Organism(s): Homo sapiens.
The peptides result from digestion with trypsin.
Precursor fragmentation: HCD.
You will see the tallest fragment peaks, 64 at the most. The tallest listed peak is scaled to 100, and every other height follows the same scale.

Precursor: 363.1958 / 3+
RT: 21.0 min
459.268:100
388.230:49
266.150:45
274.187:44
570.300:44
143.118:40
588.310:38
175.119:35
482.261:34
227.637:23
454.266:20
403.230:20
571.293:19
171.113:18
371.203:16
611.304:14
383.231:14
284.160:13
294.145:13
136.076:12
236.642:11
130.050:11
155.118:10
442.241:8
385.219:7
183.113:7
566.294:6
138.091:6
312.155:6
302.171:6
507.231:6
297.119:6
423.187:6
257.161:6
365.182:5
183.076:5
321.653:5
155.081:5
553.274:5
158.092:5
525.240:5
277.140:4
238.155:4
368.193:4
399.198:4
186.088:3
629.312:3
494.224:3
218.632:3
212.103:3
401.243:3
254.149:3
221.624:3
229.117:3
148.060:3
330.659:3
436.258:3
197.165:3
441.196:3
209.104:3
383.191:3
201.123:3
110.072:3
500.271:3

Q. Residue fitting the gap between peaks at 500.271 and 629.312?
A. That is a gap of 129.041, so it matches glutamate (E) (residue mass 129.043).

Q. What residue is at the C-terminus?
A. Arginine, i.e. R.

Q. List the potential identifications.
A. AVETVEANVR
Reliability: 99%

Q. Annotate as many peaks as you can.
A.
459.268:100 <y4>
388.230:49 <y3>
266.150:45 <?>
274.187:44 <y2>
570.300:44 <y5-H2O>
143.118:40 <a2>
588.310:38 <y5>
175.119:35 <y1>
482.261:34 <b5-H2O>
227.637:23 <?>
454.266:20 <?>
403.230:20 <?>
571.293:19 <?>
171.113:18 <b2>
371.203:16 <y3-NH3>
611.304:14 <b6-H2O>
383.231:14 <?>
284.160:13 <?>
294.145:13 <?>
136.076:12 <?>
236.642:11 <?>
130.050:11 <?>
155.118:10 <?>
442.241:8 <y4-NH3>
385.219:7 <?>
183.113:7 <TV-H2O internal>
566.294:6 <?>
138.091:6 <?>
312.155:6 <?>
302.171:6 <?>
507.231:6 <?>
297.119:6 <?>
423.187:6 <?>
257.161:6 <y2-NH3>
365.182:5 <?>
183.076:5 <?>
321.653:5 <?>
155.081:5 <?>
553.274:5 <?>
158.092:5 <y1-NH3>
525.240:5 <?>
277.140:4 <?>
238.155:4 <?>
368.193:4 <?>
399.198:4 <?>
186.088:3 <AN internal>
629.312:3 <b6>
494.224:3 <?>
218.632:3 <?>
212.103:3 <?>
401.243:3 <?>
254.149:3 <?>
221.624:3 <y4-NH3 2+>
229.117:3 <VE internal>
148.060:3 <?>
330.659:3 <?>
436.258:3 <?>
197.165:3 <?>
441.196:3 <?>
209.104:3 <?>
383.191:3 <b4-H2O>
201.123:3 <TV internal>
110.072:3 <?>
500.271:3 <b5>

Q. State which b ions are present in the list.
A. b2, b5 and b6.